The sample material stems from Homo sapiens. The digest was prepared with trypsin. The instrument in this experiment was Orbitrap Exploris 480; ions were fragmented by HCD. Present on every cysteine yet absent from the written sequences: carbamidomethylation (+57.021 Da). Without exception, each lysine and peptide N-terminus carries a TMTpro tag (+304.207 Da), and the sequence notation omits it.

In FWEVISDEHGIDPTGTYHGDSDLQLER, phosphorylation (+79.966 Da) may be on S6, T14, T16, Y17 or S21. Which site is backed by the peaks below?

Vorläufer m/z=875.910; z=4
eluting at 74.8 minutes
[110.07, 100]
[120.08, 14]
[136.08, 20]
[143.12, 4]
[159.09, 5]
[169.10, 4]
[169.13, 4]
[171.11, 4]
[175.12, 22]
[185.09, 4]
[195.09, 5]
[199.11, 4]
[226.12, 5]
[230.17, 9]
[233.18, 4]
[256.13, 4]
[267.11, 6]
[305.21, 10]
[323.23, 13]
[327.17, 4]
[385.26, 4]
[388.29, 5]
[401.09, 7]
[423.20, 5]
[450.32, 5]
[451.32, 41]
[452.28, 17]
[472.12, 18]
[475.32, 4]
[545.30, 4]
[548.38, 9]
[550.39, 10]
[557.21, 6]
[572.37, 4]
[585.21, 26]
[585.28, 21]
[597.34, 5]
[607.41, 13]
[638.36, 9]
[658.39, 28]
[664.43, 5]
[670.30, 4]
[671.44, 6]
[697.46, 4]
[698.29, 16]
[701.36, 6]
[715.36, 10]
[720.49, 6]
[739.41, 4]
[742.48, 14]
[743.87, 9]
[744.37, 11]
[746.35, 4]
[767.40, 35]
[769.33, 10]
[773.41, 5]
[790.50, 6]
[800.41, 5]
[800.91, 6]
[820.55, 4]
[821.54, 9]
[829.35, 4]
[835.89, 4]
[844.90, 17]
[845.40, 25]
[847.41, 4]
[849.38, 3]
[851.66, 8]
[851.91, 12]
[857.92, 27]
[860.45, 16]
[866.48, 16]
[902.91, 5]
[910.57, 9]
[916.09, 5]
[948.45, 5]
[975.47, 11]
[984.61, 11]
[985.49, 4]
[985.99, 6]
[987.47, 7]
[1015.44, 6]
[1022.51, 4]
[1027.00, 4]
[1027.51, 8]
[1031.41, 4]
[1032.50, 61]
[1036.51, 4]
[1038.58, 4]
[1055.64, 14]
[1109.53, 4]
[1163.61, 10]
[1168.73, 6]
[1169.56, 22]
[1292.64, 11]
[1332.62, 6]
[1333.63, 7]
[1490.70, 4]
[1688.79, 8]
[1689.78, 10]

The answer is S6, corresponding to FWEVIS[Phospho]DEHGIDPTGTYHGDSDLQLER. Looking at y15 2+ at 844.90, y18 2+ at 987.47 and y15 at 1688.79, the match is with S6, not with T14. It is S6, and not T16, that fits y15 2+ at 844.90, y18 2+ at 987.47 and y15 at 1688.79. ion(s): y15 2+ at 844.90, y18 2+ at 987.47 and y15 at 1688.79 | fits: S6 | does not fit: Y17.

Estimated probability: 90%
Peak labels: 110.07 [immonium H], 120.08 [immonium F], 136.08 [immonium Y], 143.12 [internal-GI-CO], 159.09 [immonium W], 171.11 [internal-GI], 175.12 [y1], 195.09 [internal-HG], 199.11 [internal-PT], 256.13 [internal-PTG], 267.11 [internal-EH], 305.21 [intact tag], 423.20 [internal-HGID], 452.28 [b1], 545.30 [y4], 585.28 [y10 2+], 638.36 [b2], 658.39 [y5], 715.36 [b9-H3PO4 2+], 739.41 [a3], 743.87 [b10-H3PO4 2+], 744.37 [b10-H3PO4 2+ M+1], 767.40 [b3], 773.41 [y6], 800.41 [b11-H3PO4 2+], 800.91 [b11-H3PO4 2+ M+1], 835.89 [y15-H2O 2+], 844.90 [y15 2+], 845.40 [y15 2+ M+1], 857.92 [b12-H3PO4 2+], 860.45 [y7], 866.48 [b4], 975.47 [y8], 985.49 [b15-H3PO4 2+], 985.99 [b15-H3PO4 2+ M+1], 987.47 [y18 2+], 1032.50 [y9], 1163.61 [b7-H3PO4], 1169.56 [y10], 1292.64 [b8-H3PO4], 1332.62 [y11], 1333.63 [y11 M+1], 1688.79 [y15], 1689.78 [y15 M+1]